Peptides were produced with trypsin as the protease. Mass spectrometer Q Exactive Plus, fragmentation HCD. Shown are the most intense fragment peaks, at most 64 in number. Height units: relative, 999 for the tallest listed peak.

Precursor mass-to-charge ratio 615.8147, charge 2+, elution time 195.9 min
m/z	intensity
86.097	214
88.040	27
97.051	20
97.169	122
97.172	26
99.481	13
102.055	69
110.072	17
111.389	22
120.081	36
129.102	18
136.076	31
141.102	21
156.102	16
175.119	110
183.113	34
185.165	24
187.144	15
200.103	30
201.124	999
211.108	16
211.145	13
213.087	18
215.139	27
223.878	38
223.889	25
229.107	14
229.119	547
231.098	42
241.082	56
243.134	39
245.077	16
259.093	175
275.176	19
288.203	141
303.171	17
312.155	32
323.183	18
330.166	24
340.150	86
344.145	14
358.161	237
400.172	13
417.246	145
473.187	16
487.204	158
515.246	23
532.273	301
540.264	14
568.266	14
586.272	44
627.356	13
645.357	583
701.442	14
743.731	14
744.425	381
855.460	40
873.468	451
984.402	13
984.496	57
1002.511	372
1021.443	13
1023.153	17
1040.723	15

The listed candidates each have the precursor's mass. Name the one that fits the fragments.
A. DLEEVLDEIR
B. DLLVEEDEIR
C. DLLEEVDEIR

Select A (DLEEVLDEIR).

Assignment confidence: confident
Peak labels: 201.12 (a2), 645.36 (y5), 229.12 (b2), 873.47 (y7), 744.43 (y6), 1002.51 (y8), 532.27 (y4), 358.16 (b3), 86.10 (imm(L/I)), 259.09 (EE internal), 487.20 (b4), 417.25 (y3), 288.20 (y2), 175.12 (y1), 340.15 (b3-H2O), 102.06 (imm(E)), 984.50 (y8-H2O), 241.08 (EE-H2O internal), 586.27 (b5), 231.10 (EE-CO internal), 855.46 (y7-H2O), 243.13 (LE internal), 215.14 (LE-CO internal), 88.04 (a1), 330.17 (a3), 515.25 (y4-NH3), 323.18 (y5++), 211.11 (b2-H2O), 245.08 (DE internal), 568.27 (b5-H2O)